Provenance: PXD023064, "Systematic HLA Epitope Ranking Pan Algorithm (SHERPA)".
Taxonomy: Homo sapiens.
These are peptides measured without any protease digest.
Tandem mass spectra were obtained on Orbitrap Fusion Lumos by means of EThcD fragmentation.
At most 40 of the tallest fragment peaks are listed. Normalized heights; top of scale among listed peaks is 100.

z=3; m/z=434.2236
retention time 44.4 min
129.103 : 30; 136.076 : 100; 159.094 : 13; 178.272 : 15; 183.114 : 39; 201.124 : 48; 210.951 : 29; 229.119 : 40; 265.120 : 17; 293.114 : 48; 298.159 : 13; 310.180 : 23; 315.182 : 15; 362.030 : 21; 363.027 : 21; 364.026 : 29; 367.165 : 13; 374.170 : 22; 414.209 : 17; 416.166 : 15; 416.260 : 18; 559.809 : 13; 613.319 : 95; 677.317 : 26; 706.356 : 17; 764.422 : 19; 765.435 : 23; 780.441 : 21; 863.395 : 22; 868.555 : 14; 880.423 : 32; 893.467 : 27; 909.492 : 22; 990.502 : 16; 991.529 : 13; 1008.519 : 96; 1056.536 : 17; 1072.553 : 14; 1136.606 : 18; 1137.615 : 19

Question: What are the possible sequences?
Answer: EVYEGVWKKY (99%)

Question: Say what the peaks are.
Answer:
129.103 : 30 unassigned; 136.076 : 100 imm Y; 159.094 : 13 imm W; 178.272 : 15 unassigned; 183.114 : 39 unassigned; 201.124 : 48 a2; 210.951 : 29 unassigned; 229.119 : 40 b2; 265.120 : 17 internal YE-CO; 293.114 : 48 internal YE; 298.159 : 13 unassigned; 310.180 : 23 y2; 315.182 : 15 internal WK; 362.030 : 21 unassigned; 363.027 : 21 unassigned; 364.026 : 29 unassigned; 367.165 : 13 unassigned; 374.170 : 22 b3-H2O; 414.209 : 17 unassigned; 416.166 : 15 unassigned; 416.260 : 18 unassigned; 559.809 : 13 unassigned; 613.319 : 95 unassigned; 677.317 : 26 b6; 706.356 : 17 unassigned; 764.422 : 19 z6; 765.435 : 23 z6+H; 780.441 : 21 y6; 863.395 : 22 b7; 868.555 : 14 unassigned; 880.423 : 32 c7; 893.467 : 27 z7; 909.492 : 22 y7; 990.502 : 16 unassigned; 991.529 : 13 unassigned; 1008.519 : 96 c8; 1056.536 : 17 z8; 1072.553 : 14 y8; 1136.606 : 18 c9; 1137.615 : 19 c9 isotope

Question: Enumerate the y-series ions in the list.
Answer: y2, y6, y7 and y8.